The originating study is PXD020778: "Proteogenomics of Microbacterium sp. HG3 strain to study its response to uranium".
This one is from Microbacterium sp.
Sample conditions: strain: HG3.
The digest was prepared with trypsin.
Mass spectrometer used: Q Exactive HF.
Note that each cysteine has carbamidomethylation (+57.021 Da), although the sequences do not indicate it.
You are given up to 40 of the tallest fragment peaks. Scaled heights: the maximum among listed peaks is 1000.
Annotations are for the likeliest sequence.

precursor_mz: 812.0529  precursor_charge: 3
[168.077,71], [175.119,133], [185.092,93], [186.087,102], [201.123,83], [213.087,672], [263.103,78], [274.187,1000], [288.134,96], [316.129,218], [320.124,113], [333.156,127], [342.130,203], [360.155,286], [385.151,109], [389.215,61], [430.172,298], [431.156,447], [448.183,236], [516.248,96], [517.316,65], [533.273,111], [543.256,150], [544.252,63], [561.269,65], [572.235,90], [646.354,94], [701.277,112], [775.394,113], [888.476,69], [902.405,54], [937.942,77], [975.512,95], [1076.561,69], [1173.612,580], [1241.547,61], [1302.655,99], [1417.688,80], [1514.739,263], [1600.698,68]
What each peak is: 175.119 y1, 274.187 y2, 389.215 y3, 517.316 y4, 646.354 y5, 775.394 y6, 888.476 y7, 975.512 y8, 1076.561 y9, 1173.612 y10, 1302.655 y11, 1417.688 y12, 1514.739 y13, 186.087 b2, 333.156 b3, 448.183 b4, 561.269 b5, 168.077 b2-H2O, 316.129 b3-NH3, 430.172 b4-H2O, 431.156 b4-NH3, 543.256 b5-H2O, 902.405 b8-H2O, 533.273 a5, 185.092 PD-CO internal, 201.123 SL internal, 213.087 PD internal, 263.103 FD internal, 320.124 GFD internal, 342.130 PDE internal, 360.155 PDF internal, 572.235 PDFPD internal, 701.277 PDFPDE internal
Best candidate: QGFDIPDFPDEPTSLEEKDVR
P(correct): 0.99
Alternatives: n/a
Formula: C107H160N26O39; Monoisotopic mass: 2433.1336 Da; Precursor mass error: +1.3 ppm; Intensity explained: 92%; Stretches of unproven order: Q1-G2, P6-F8